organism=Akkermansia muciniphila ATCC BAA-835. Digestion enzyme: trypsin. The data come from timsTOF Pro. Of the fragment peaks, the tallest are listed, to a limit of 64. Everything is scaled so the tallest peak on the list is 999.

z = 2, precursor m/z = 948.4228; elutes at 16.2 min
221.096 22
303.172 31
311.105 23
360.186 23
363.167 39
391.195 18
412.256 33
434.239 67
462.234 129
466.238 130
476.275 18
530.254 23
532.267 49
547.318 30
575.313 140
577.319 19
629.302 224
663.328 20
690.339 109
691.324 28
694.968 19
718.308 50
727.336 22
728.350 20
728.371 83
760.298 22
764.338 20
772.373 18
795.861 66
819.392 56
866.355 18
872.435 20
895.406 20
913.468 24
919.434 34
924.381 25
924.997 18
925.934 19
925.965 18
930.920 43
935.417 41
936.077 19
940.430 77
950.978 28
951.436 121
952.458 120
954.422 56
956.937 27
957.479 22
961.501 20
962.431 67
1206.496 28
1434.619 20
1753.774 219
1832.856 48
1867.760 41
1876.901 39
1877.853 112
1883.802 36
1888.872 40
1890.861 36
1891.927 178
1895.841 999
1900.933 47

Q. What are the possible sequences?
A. AAYGVLDEDSM[Oxidation]VYYQR
Confidence: very strong

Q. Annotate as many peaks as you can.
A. y2 (303.172), b4 (363.167), AYGV internal (391.195), a5 (434.239), b5 (462.234), y3 (466.238), b6 (575.313), y4 (629.302), b7 (690.339), y5 (728.371), y13^2 (795.861), b8 (819.392), y7 (962.431), y9 (1206.496), y11 (1434.619), y14 (1753.774), p (1895.841)

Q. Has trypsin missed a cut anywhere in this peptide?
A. No missed sites.

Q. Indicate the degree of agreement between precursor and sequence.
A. Taking 948.4276 as the calculated m/z, the error equals -5.1 ppm.